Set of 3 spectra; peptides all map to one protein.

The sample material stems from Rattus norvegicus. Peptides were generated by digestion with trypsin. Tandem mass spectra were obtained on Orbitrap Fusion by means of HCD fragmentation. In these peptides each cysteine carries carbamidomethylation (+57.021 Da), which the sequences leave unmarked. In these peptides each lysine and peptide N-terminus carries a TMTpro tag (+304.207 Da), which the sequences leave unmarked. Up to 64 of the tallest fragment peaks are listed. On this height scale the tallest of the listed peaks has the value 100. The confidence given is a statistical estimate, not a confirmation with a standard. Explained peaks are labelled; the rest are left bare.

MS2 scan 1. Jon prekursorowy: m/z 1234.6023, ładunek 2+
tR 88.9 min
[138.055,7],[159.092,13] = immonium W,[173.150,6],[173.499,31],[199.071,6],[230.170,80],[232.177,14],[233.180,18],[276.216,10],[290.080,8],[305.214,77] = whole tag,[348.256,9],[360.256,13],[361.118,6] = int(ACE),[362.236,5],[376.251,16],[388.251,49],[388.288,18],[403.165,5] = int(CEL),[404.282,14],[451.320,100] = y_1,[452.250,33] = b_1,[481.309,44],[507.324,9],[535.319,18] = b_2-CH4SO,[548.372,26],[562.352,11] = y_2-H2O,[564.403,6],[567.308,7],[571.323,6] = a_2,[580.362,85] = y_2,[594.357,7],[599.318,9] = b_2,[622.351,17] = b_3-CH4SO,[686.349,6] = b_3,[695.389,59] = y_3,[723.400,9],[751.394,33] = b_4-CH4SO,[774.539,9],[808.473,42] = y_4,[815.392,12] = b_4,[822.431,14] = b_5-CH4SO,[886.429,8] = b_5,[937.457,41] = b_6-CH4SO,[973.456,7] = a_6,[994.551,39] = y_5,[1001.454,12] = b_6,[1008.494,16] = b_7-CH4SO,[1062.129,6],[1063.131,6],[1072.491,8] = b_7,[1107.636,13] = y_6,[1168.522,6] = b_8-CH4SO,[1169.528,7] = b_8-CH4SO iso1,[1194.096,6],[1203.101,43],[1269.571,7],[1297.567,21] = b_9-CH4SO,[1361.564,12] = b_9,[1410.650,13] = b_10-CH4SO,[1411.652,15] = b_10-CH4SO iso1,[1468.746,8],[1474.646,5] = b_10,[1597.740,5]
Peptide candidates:
1. M(+15.99)FSEADACELWIDEK	very strong

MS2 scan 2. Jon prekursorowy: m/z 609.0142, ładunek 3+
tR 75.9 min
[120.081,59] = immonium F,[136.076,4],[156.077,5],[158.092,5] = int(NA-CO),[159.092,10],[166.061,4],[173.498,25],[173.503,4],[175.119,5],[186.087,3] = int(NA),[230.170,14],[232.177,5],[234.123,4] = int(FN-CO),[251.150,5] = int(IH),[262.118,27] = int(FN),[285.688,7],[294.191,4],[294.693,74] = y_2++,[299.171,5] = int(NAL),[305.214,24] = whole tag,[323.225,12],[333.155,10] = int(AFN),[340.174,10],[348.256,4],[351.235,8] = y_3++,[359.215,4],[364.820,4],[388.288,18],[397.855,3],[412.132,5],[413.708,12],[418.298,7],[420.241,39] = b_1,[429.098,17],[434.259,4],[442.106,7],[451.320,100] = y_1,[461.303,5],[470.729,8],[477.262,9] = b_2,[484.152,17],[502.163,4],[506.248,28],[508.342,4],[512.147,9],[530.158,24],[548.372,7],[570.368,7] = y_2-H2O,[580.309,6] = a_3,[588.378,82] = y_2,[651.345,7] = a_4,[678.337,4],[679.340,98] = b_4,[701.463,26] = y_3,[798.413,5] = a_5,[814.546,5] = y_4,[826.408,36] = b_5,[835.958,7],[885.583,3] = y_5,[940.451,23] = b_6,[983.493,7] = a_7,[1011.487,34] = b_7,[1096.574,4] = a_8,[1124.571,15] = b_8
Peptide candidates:
1. DGMAFNALIHK	very strong

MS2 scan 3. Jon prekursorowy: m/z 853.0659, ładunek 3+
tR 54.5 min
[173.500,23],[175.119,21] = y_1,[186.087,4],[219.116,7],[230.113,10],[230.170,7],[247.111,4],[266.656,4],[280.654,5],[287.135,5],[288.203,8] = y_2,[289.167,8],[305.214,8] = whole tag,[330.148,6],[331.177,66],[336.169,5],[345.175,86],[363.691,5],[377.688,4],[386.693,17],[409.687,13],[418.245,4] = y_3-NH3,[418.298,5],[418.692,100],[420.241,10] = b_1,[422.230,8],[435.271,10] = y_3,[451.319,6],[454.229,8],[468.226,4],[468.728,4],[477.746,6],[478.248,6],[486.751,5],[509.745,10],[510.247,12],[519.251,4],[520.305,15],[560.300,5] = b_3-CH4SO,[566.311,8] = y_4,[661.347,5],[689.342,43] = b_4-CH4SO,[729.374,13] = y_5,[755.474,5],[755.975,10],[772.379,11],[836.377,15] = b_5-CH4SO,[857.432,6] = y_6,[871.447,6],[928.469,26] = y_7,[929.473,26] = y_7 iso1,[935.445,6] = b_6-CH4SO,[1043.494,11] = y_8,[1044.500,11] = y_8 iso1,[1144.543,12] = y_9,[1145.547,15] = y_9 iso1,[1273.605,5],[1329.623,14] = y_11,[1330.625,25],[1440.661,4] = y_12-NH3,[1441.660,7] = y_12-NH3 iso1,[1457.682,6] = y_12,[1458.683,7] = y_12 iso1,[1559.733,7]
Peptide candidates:
1. DM(+15.99)GEM(+15.99)VTQGQTDAQYMFLR	strong

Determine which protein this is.
Spectrin beta chain (Sptbn1, A6JQC5).